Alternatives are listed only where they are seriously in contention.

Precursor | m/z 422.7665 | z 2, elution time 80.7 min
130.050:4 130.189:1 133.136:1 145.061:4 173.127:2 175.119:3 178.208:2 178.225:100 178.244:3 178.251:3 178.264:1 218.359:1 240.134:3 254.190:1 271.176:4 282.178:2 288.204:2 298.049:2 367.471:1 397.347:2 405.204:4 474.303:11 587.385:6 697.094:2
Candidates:
- GSLLSVLR (85%)
- GSIIVSLR (10%)
Another sequence also explains some of the peaks.
PTMs: none
Monoisotopic mass: 843.5178 Da
Precursor error: +0.8 ppm
Bond coverage: 5 of 7
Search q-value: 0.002
Observed mass: 843.518 Da
Order not shown by the fragments: G1-S2, S5-V6
Interpreted peaks for the leading candidate: 145.061 = b2 | 175.119 = y1 | 240.134 = b3-H2O | 271.176 = y2-NH3 | 288.204 = y2 | 474.303 = y4 | 587.385 = y5

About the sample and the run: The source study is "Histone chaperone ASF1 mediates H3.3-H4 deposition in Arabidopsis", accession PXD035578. Derived from Arabidopsis thaliana. The digestion used trypsin. Fragmentation was carried out by HCD.